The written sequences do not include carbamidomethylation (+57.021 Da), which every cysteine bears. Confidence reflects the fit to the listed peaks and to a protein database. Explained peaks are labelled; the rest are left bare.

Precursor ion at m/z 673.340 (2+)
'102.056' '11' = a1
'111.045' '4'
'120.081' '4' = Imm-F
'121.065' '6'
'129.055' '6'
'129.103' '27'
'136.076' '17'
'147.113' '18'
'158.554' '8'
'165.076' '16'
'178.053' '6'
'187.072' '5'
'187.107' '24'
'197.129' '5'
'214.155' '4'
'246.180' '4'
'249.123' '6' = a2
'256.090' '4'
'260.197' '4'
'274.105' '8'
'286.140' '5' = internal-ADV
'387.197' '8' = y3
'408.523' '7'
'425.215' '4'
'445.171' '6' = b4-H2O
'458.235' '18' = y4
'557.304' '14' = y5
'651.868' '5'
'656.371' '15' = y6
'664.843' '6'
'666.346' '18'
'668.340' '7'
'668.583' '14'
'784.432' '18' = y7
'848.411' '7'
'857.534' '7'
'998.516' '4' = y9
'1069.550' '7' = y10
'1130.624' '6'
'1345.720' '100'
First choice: EFADVQVVAPDR
Confidence in the match: 99%
Modifications: none; Formula: C59H92N16O20; Calculated monoisotopic mass: 1344.6674 Da; Explained intensity: 25%; Protein match: 5'/3'-nucleotidase SurE (surE, P0A842); Residues: 25-36; Organism: Escherichia coli

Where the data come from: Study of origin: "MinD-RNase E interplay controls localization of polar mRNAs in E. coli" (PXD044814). The sample was sourced from Escherichia coli. Sample conditions: strain: chi1488 (minicell-producing); material: minicells (cell poles); extract: anti-GFP pull-down of MS2-GFP-bound RNA, on-bead tryptic digest. The proteins were cleaved with trypsin. Measurements were performed with Q Exactive Plus as the instrument. The peak lists were processed by MaxQuant, which moves fragments of known charge to their 1+ m/z.